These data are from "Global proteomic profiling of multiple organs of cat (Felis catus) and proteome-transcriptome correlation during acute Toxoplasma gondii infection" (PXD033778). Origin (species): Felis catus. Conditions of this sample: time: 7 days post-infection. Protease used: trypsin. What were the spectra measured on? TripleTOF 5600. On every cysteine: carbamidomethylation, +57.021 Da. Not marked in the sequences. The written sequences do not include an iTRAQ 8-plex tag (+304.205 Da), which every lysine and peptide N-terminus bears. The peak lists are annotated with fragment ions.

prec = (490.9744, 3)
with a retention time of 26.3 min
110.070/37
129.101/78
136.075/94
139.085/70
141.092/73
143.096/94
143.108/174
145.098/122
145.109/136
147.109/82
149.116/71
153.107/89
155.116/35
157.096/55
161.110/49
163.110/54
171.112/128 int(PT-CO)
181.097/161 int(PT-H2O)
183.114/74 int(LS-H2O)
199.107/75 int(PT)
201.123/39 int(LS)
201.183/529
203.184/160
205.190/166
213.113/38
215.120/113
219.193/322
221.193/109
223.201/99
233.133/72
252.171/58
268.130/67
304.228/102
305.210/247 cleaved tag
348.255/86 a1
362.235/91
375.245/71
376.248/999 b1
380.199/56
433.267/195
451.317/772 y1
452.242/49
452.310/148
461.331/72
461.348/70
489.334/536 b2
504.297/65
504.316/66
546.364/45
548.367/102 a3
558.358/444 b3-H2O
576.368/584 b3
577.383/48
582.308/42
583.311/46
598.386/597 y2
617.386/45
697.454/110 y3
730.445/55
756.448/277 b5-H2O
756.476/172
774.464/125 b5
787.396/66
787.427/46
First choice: ALSPTVFK
Estimated confidence: near certain, 99%
Calculated mass: 1469.9067 Da
Precursor mass error: -3.6 ppm
Share of listed intensity explained: 54%
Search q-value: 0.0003
Species: Felis catus
Order taken from the database: P4-T5